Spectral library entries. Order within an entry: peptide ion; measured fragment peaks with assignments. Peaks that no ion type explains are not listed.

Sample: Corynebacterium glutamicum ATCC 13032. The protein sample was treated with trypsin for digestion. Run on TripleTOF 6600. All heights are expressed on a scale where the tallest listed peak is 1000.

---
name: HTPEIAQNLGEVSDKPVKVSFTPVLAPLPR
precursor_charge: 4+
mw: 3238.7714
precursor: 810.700
peakList:
  - [110.072, 399, "imm(H)"]
  - [169.135, 339, "internal PV-CO"]
  - [197.129, 180, "internal PV"]
  - [199.110, 167, "internal TP"]
  - [211.118, 183, "a2"]
  - [227.103, 365, "internal PE"]
  - [239.115, 713, "b2"]
  - [244.130, 131, "internal DK"]
  - [255.147, 420, "y2-NH3"]
  - [340.188, 223, "internal PEI"]
  - [411.226, 157, "internal PEIA"]
  - [482.309, 468, "y4"]
  - [553.348, 383, "y5"]
  - [560.281, 212, "b5-H2O"]
  - [578.296, 269, "b5"]
  - [631.322, 180, "b6-H2O"]
  - [649.340, 123, "b6"]
  - [666.430, 524, "y6"]
  - [765.504, 209, "y7"]
  - [777.380, 144, "b7"]
  - [862.546, 1000, "y8"]
  - [874.423, 125, "b8-NH3"]
  - [891.427, 193, "b8"]
  - [963.590, 162, "y9"]
  - [1110.673, 163, "y10"]
  - [1197.689, 457, "y11"]
  - [1296.759, 240, "y12"]
  - [1424.870, 134, "y13"]
  - [1620.994, 499, "y15"]
Certainty: near certain